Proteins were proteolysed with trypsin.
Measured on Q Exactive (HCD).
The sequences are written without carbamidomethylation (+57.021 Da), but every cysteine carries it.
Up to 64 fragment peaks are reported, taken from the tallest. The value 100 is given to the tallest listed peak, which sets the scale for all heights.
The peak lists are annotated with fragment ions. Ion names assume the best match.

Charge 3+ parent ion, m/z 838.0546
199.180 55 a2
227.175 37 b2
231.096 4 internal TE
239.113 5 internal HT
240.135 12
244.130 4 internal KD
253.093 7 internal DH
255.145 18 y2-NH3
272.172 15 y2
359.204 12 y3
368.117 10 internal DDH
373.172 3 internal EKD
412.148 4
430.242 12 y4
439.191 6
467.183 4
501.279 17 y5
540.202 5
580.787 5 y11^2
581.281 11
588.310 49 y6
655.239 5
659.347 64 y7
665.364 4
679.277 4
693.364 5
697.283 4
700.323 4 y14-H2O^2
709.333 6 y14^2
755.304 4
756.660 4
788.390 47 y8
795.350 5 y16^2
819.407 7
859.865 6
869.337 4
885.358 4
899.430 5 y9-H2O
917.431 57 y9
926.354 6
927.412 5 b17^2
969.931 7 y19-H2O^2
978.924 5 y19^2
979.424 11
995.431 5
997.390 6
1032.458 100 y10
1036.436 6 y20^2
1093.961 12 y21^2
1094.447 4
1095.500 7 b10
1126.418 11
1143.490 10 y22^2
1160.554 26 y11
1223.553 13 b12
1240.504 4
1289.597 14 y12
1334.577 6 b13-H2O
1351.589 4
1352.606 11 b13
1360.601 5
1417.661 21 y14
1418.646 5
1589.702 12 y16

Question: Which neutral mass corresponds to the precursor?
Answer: Mass (neutral) 2511.142 Da, computed as (m/z − 1.00728) × 3.

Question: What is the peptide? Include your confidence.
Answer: ILVDDHTEGDGAEKDEEASAASPR, very strong, 99%

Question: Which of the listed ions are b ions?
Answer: b2, b10, b12, b13 and b17.

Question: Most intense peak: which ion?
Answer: The ion observed at m/z 1032.458 is y10. It represents the last 10 residues (DEEASAASPR), charge 1+.

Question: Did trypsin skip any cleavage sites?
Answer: Cleavage was missed after K14, for a total of 1.